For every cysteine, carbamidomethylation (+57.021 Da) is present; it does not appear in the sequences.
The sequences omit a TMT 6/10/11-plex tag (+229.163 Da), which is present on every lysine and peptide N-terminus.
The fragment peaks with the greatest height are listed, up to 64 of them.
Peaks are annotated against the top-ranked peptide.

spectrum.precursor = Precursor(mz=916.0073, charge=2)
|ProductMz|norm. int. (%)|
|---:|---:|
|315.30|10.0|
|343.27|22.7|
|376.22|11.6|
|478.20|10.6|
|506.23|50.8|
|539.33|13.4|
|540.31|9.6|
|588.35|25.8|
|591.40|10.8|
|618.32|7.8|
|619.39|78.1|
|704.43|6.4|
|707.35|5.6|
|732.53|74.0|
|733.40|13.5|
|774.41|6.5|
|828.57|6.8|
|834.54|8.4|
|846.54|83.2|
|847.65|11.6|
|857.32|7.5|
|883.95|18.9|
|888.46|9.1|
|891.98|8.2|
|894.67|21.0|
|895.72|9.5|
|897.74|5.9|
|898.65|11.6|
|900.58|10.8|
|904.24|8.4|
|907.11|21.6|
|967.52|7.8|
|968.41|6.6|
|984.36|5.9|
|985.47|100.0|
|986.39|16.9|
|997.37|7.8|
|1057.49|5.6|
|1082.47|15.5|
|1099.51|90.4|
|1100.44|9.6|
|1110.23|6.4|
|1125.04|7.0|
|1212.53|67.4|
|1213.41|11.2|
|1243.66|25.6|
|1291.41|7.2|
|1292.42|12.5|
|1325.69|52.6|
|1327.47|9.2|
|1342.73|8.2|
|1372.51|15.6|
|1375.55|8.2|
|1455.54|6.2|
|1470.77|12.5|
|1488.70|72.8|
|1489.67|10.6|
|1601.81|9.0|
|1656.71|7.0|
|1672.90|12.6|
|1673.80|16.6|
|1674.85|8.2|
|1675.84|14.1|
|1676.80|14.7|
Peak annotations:
| m/z | ion |
|---|---|
| 315.30 | a1 |
| 343.27 | b1 |
| 478.20 | a2 |
| 506.23 | b2 |
| 588.35 | y4 |
| 591.40 | a3 |
| 619.39 | b3 |
| 704.43 | a4 |
| 732.53 | b4 |
| 733.40 | b4 isotope |
| 774.41 | y6 |
| 828.57 | b5-H2O |
| 846.54 | b5 |
| 847.65 | b5 isotope |
| 888.46 | y7 |
| 907.11 | parent-H2O++ |
| 967.52 | y8-H2O |
| 985.47 | y8 |
| 986.39 | y8 isotope |
| 1057.49 | b7 |
| 1082.47 | y9-NH3 |
| 1099.51 | y9 |
| 1100.44 | y9 isotope |
| 1212.53 | y10 |
| 1213.41 | y10 isotope |
| 1243.66 | b9 |
| 1325.69 | y11 |
| 1342.73 | b10 |
| 1470.77 | b11 |
| 1488.70 | y12 |
| 1489.67 | y12 isotope |
Best hit: LYLINPNGEVQWR (99%)
Modifications: only the fixed ones | Error: +0.5 ppm | Intensity explained: 74% | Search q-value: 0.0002 | Protein: E3 ubiquitin-protein ligase TRIM56 (TRIM56, Q9BRZ2) | Taxon: Homo sapiens

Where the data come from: Taxon: Homo sapiens. The sample: run type: fraction series; strain: Jurkat; material: cells; health: T-cell acute lymphoblastic leukemia cell line; time: 4 hours; tmt channels: vehicle (DMSO) x3, ALV1 1 µM, ALV2 1 µM; fraction: 5. Proteolysis: trypsin. Spectra were acquired by CID fragmentation; the instrument was Orbitrap Fusion Lumos. MS2 resolution: low (0.5 m/z tolerance).